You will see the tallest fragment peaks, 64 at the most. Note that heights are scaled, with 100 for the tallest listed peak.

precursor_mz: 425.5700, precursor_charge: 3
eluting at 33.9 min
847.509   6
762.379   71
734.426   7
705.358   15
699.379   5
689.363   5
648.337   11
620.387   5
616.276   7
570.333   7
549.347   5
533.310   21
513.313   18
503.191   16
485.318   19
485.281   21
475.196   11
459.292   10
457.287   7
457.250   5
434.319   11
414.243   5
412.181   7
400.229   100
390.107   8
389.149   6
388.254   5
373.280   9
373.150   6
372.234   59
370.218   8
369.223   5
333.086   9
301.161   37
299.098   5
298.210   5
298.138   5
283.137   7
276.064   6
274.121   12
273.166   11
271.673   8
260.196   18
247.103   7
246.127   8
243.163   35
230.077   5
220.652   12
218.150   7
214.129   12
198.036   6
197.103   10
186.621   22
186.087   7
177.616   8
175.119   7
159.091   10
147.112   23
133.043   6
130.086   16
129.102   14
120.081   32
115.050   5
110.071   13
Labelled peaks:
- b4, 400.229
- y7, 762.379
- a4, 372.234
- b3, 301.161
- y1, 147.112
- y4, 533.310
- a5, 485.318
- b5, 513.313
- y2, 260.196
- y1-NH3, 130.086
- y6, 705.358
- y1-H2O, 129.102
- b2, 214.129
- C(cam)L internal, 274.121
- y5, 648.337
- a3, 273.166
- b2-NH3, 197.103
- GDC(cam) internal, 333.086
- y3, 373.280
- C(cam)L-CO internal, 246.127
- GGDC(cam) internal, 390.107
- b6, 570.333
- DC(cam) internal, 276.064
- imm. C(cam), 133.043
- DC(cam)L internal, 389.149
- GG internal, 115.050
- GGD internal, 230.077
Peptide candidates:
1) GRSVLGGDC(cam)LLK (0.90)
Modifications: carbamidomethylation on C9; Calculated monoisotopic mass: 1273.6813 Da; Mass error: +5.4 ppm; Explained intensity: 60%; Cleavages seen: 10 of 11; Protein match: Tyrosine-protein kinase CSK (CSK, P41240); Organism: Homo sapiens; Precursor neutral mass: 1273.688 Da

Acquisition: The material is from Homo sapiens. Experimental condition: strain: HEK293; material: cells; extract: total proteome; method: SILAC labelling; fraction: 03. Digest: trypsin. Which fragmentation method? HCD.